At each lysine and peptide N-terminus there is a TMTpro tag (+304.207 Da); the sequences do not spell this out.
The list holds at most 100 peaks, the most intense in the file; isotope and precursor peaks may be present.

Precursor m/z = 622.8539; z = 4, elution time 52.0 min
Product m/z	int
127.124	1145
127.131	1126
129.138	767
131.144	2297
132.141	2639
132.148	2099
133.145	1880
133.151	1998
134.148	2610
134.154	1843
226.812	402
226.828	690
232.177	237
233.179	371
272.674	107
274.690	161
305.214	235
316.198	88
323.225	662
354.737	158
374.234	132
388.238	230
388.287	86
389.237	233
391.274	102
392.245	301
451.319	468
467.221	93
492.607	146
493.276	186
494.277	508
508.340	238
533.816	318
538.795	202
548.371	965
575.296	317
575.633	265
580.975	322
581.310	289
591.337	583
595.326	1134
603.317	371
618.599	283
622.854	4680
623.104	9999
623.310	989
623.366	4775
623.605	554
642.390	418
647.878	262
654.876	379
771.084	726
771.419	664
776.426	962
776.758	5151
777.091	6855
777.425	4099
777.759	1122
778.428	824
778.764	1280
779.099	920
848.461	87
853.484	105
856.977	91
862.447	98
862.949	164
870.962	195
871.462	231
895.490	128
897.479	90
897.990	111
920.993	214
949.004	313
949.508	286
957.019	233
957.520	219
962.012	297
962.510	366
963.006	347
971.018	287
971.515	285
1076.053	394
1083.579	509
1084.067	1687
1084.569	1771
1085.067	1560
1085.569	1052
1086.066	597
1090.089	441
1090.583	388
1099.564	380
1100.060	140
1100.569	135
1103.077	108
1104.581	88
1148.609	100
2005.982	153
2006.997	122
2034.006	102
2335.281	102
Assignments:
precursor 4+ iso1: 623.10
precursor 4+: 622.85
reporter ion: 132.14
reporter ion: 134.15
reporter ion: 131.14
reporter ion: 132.15
reporter ion: 133.15
reporter ion: 133.15
reporter ion: 134.15
reporter ion: 127.12
reporter ion: 127.13
y2: 548.37
reporter ion: 129.14
y1: 451.32
y8 2+: 642.39
b7 2+: 603.32
b13-H2O 2+ iso1: 962.51
b13-H2O 2+ iso2: 963.01
b11 3+: 580.98
b13-H2O 2+: 962.01
b11 3+ iso1: 581.31
b13 2+: 971.02
b13 2+ iso1: 971.52
precursor-NH3 4+: 618.60
cleaved tag: 305.21
b11 2+ iso1: 871.46
b6 2+: 538.80
b11 2+: 870.96
b11-NH3 2+ iso1: 862.95
y2 2+: 274.69
b11-NH3 2+: 862.45
Assignment: RMQLNEELRHEVTPK (0.99)
Elemental formula: C95[13C]14H184N28[15N]4O31S; Calculated mass: 2487.3877 Da; Error: -0.5 ppm; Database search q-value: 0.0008

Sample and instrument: Digest: trypsin. Spectra from Orbitrap Fusion Lumos.